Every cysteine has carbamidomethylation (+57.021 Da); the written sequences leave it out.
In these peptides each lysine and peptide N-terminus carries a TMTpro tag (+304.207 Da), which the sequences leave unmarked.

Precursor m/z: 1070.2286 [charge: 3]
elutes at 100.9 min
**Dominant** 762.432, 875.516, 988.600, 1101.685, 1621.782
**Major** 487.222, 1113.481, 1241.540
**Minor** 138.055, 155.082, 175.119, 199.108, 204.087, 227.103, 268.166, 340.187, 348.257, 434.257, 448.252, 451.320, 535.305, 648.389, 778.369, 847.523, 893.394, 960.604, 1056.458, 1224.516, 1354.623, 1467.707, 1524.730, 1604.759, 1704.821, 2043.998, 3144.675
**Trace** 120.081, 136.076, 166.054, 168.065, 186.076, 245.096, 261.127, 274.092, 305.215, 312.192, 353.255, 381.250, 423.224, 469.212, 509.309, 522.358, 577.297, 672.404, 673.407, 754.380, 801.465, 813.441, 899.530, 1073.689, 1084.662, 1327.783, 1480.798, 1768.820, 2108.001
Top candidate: ETLNLLLPEIM[+15.9949]PGLIQGYDNSESSVR (prob. 0.99)
Modified residues: oxidation on M11 | Chemical formula: C134[13C]7H231N33[15N]2O47S | Precursor error: -0.6 ppm | Intensity explained: 89% | Bonds covered: 21 of 25 | Precursor neutral mass: 3207.664 Da
Explained peaks:
136.076,Imm-Y
155.082,int(PG)
175.119,y1
199.108,int(PE-CO)
227.103,int(PE)
245.096,int(M[+15.9949]P)
261.127,int(IM[+15.9949])
268.166,int(PGL)
305.215,whole tag
340.187,int(LPE)
381.250,int(PGLI)
434.257,b1
448.252,y4
487.222,int(PEIM[+15.9949])
509.309,int(PGLIQ)
535.305,b2
577.297,y5
648.389,b3
762.432,b4
778.369,y7
847.523,a5
875.516,b5
893.394,y8
960.604,a6
988.600,b6
1056.458,y9
1073.689,a7
1084.662,b7-NH3
1101.685,b7
1113.481,y10
1224.516,y11-NH3
1241.540,y11
1327.783,b9
1354.623,y12
1467.707,y13
1524.730,y14
1604.759,y15-NH3
1621.782,y15
1704.821,y16-CH4SO
1768.820,y16
2043.998,y19-CH4SO
2108.001,y19

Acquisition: The material is from Rattus norvegicus. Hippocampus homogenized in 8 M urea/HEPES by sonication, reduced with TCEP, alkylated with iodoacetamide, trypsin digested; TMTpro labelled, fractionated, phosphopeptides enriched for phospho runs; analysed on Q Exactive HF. Sample conditions: material: hippocampus; time: aged (70 weeks old at start); tmt mix: ethanol gavage and water gavage rats; fraction: 9. Peptides were produced with trypsin as the protease. Spectrometer: Q Exactive HF.